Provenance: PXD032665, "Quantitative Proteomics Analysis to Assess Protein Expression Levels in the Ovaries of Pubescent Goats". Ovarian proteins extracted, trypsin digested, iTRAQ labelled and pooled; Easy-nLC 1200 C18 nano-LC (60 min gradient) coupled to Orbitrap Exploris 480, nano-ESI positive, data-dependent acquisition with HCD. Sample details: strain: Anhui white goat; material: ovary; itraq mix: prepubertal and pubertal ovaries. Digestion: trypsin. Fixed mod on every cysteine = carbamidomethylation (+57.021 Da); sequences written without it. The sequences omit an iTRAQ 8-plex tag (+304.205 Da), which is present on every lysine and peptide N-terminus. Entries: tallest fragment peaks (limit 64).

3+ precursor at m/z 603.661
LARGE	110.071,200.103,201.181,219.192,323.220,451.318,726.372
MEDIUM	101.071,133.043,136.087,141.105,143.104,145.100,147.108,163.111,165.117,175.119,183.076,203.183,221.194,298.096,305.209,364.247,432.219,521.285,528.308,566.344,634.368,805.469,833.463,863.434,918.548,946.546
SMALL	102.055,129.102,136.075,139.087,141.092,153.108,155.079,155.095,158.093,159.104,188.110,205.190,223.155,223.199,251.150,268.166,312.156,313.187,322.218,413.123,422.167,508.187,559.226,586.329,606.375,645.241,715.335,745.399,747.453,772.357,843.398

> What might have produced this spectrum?
AQLSELHCDK [0.98]

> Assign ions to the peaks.
451.318 y1, 566.344 y2, 726.372 y3, 863.434 y4, 432.219 y4 2+, 833.463 b5, 946.546 b6, 805.469 a5, 918.548 a6, 413.123 internal HCD, 101.071 imm Q, 102.055 imm E, 110.071 imm H, 133.043 imm C(cam), 305.209 cleaved tag

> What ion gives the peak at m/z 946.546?
Ion: b6. m/z: 946.546. Corresponds to the first 6 residues (AQLSEL), charge 1+.

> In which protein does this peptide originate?
Hemoglobin subunit beta-A (P02077), residues 85 to 94 (not unique: other genes encoding it, 5).

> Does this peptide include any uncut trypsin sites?
No missed sites.